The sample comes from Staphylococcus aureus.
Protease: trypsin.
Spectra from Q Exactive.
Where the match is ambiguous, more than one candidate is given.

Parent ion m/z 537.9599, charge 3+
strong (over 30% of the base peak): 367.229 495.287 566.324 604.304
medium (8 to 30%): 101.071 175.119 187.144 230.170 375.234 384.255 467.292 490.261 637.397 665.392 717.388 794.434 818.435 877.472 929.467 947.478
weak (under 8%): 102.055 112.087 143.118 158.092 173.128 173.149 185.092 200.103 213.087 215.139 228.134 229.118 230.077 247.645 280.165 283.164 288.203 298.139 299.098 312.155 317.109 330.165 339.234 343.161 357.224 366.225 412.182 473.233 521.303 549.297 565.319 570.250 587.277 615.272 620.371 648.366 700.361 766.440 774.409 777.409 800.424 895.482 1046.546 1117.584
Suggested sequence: [TMT6plex]-HQAVETINDSIR
Assignment confidence: very strong
Other possibilities: none
Calculated monoisotopic mass: 1610.8579 Da; Error: -0.0 ppm; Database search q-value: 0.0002
Fragment ions: {"y1": 175.119, "y2": 288.203, "y3": 375.234, "y4": 490.261, "y5": 604.304, "y6": 717.388, "y7": 818.435, "y8": 947.478, "y9": 1046.546, "y10": 1117.584, "b1": 367.229, "b2": 495.287, "b3": 566.324, "b4": 665.392, "b5": 794.434, "b6": 895.482, "y1-NH3": 158.092, "y3-H2O": 357.224, "y4-NH3": 473.233, "y5-NH3": 587.277, "y6-NH3": 700.361, "y7-H2O": 800.424, "y8-H2O": 929.467, "b3-NH3": 549.297, "b4-NH3": 648.366, "b5-NH3": 777.409, "b6-H2O": 877.472, "a1": 339.234, "a2": 467.292, "a4": 637.397, "a5": 766.440, "int(TI-CO)": 187.144, "int(QA)": 200.103, "int(TI)": 215.139, "int(IN)": 228.134, "int(VE)": 229.118, "int(ND)": 230.077, "int(NDS-H2O)": 299.098, "int(VET-H2O)": 312.155, "int(NDS)": 317.109, "int(VET)": 330.165, "int(IND)": 343.161, "imm Q": 101.071, "imm E": 102.055, "imm R-NH3": 112.087, "tag ion": 230.170}